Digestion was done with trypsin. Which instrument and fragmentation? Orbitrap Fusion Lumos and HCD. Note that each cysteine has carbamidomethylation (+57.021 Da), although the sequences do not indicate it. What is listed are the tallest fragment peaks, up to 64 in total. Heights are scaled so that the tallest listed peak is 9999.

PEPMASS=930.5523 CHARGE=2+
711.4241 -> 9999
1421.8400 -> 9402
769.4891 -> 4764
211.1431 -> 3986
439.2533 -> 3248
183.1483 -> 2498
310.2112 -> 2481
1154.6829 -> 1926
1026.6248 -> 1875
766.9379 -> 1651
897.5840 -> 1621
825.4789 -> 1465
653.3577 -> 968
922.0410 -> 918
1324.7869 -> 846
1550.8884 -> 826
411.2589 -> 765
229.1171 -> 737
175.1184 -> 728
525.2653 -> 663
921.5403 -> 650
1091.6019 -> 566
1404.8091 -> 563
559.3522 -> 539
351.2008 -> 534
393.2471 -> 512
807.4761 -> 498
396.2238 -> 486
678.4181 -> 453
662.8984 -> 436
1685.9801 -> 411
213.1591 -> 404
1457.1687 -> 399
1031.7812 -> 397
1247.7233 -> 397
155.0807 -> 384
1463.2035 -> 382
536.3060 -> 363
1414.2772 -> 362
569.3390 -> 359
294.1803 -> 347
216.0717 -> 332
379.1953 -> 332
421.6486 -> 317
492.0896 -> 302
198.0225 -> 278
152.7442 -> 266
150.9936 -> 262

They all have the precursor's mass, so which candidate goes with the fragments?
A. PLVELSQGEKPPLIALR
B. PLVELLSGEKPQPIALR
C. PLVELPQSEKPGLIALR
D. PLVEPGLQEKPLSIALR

D (PLVEPGLQEKPLSIALR). For the b and y ions, the match counts are 9 for A, 9 for B, 9 for C and 18 for D.

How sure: secure
Peak assignments:
155.0807,internal PG
175.1184,y1
183.1483,a2
211.1431,b2
213.1591,internal LV
229.1171,internal VE
310.2112,b3
396.2238,internal PGLQ
411.2589,a4
439.2533,b4
525.2653,internal PGLQE
536.3060,b5
559.3522,y5
653.3577,internal PGLQEK
662.8984,y12^2
711.4241,y13^2
766.9379,y14-H2O^2
769.4891,y7
825.4789,y15^2
897.5840,y8
921.5403,precursor-H2O^2
922.0410,precursor-NH3^2
1026.6248,y9
1091.6019,b10
1154.6829,y10
1324.7869,y12
1404.8091,y13-NH3
1421.8400,y13
1550.8884,y14
1685.9801,b16